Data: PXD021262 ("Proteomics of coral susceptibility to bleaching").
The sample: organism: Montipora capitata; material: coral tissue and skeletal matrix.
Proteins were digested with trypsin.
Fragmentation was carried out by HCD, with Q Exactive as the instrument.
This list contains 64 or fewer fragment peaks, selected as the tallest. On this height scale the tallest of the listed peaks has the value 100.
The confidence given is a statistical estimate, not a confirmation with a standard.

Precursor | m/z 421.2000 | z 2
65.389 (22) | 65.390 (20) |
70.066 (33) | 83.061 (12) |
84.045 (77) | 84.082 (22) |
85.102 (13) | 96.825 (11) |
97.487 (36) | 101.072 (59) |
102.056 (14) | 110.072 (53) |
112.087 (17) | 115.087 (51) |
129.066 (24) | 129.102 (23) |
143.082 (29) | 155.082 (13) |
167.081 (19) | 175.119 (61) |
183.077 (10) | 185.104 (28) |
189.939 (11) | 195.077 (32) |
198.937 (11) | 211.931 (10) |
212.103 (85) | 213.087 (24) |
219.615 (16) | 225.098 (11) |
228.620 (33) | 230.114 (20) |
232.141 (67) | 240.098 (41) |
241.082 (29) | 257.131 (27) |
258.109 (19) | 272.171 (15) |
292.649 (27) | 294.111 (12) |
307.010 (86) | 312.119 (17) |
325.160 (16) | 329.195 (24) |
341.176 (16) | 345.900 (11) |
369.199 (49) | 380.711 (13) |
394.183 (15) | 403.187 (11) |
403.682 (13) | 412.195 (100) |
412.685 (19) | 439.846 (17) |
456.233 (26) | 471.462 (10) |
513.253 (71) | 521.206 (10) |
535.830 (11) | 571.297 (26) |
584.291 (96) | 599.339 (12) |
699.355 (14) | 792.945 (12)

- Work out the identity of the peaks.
  175.119 (y1+ +R); 232.141 (y2+ +G); 369.199 (y3+ +H); 456.233 (y4+ +S); 228.620 (y4++); 513.253 (y5+ +G); 257.131 (y5++); 584.291 (y6+ +A); 292.649 (y6++); 258.109 (b2+ +QE); 219.615 (y4-H2O++); 240.098 (b2-H2O+); 241.082 (b2-NH3+); 312.119 (b3-NH3+); 101.072 (a1+); 230.114 (a2+); 412.195 (precursor-H2O++); 412.685 (precursor-NH3++); 129.066 (int(AG)); 225.098 (int(SH)); 84.045 (imm E-H2O); 102.056 (imm E); 110.072 (imm H); 112.087 (imm R-NH3)

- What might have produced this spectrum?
  QEAGSHGR
Confidence in the match: 0.99